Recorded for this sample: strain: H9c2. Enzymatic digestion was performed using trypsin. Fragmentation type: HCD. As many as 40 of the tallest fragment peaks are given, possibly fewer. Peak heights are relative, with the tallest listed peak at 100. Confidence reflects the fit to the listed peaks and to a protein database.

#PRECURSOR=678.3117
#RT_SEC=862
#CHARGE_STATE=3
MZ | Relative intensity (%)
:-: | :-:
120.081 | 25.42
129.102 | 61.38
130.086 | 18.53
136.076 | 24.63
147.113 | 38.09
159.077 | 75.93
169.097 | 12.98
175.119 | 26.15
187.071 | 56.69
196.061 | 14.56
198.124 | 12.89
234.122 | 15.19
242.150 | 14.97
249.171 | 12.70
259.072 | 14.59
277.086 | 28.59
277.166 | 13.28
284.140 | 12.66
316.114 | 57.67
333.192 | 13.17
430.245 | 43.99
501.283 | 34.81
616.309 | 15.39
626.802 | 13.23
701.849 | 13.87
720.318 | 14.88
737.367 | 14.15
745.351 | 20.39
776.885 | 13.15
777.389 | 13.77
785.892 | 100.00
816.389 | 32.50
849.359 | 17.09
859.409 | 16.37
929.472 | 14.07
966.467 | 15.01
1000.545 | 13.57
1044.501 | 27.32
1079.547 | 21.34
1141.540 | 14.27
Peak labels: [(129.102, "y1-H2O"), (130.086, "y1-NH3"), (147.113, "y1"), (159.077, "a2"), (169.097, "internal PA"), (187.071, "b2"), (277.086, "internal EM(ox)"), (284.140, "internal PW"), (316.114, "b3"), (333.192, "y2"), (430.245, "y3"), (501.283, "y4"), (616.309, "y5"), (701.849, "y12++"), (737.367, "y13++"), (745.351, "y6"), (776.885, "y14-H2O++"), (777.389, "y14-H2O++ iso1"), (785.892, "y14++"), (816.389, "y7"), (859.409, "y15++"), (929.472, "y8"), (1044.501, "y9")]
Putative IDs:
* DAEM(ox)PATEKDLAEDAPWK	secure
Elemental formula: C87H133N21O33S
Theoretical neutral mass: 2031.9095 Da
Backbone bonds with an ion: 14 of 17
Precursor neutral mass: 2031.913 Da